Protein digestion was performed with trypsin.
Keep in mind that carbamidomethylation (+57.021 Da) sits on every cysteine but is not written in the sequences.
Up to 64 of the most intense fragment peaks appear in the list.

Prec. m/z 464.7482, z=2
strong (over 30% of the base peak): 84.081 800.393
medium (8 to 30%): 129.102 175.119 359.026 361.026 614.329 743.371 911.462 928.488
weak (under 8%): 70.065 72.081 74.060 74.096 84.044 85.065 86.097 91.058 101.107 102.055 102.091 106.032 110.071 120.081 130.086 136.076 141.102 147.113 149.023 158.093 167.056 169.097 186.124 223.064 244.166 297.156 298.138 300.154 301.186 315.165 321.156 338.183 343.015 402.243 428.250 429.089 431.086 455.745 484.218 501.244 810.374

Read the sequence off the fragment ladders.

The precursor appears at m/z 464.7482 with charge 2+; its neutral mass is 927.482 Da.

The y ladder begins at 19.018 (water plus a proton) and is read from the C-terminus:
y1 175.119: +156.101 = R
y2 338.183: +163.064 = Y
y3 501.244: +163.061 = Y
y4 614.329: +113.085 = L/I
y5 743.371: +129.042 = E
y6 800.393: +57.022 = G
Step from the final y ion to the whole peptide (MH+): 128.10 = K

b series read N-terminus first; origin at a proton (1.007):
b2 186.124: +185.117 = a gap consistent with G + K
b3 315.165: +129.041 = E
b4 428.250: +113.085 = L/I
Remaining mass between the last b ion and MH+ - H2O: 482.23 = a stretch that the mass alone does not identify

The matching peptide is KGELYYR; 927.481 Da is its calculated mass. Caveat: nothing in these steps tells L from I.

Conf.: 99%
Assigned peaks:
175.119	y1
338.183	y2
501.244	y3
614.329	y4
743.371	y5
800.393	y6
186.124	b2
315.165	b3
428.250	b4
158.093	y1-NH3
321.156	y2-NH3
484.218	y3-NH3
169.097	b2-NH3
297.156	b3-H2O
298.138	b3-NH3
101.107	a1
455.745	precursor-H2O(2+)
928.488	precursor
300.154	internal-GEL
84.044	E-H2O immonium
84.081	K-NH3 immonium
86.097	L/I immonium
102.055	E immonium
136.076	Y immonium